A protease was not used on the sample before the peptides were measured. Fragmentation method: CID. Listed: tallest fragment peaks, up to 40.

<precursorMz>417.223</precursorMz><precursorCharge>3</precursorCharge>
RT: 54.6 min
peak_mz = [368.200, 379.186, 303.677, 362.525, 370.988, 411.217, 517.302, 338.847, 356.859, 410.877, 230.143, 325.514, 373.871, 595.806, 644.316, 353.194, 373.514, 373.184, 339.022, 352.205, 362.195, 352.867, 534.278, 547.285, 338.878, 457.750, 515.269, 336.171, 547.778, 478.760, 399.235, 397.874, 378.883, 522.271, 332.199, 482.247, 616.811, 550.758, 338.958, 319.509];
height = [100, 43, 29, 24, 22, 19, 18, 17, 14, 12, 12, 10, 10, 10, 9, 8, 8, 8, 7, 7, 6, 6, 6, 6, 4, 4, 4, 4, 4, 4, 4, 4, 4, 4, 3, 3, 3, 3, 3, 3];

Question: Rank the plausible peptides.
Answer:
1. RTWAERRQF	98%

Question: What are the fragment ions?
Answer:
- 303.677: y4^2
- 368.200: y5^2
- 547.285: y8^2
- 515.269: b4
- 644.316: b5
- 478.760: b7^2
- 534.278: b8-17^2
- 411.217: precursor-18^3

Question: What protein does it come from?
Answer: Microprocessor complex subunit DGCR8 (DGCR8, Q8WYQ5), residues 459 to 467.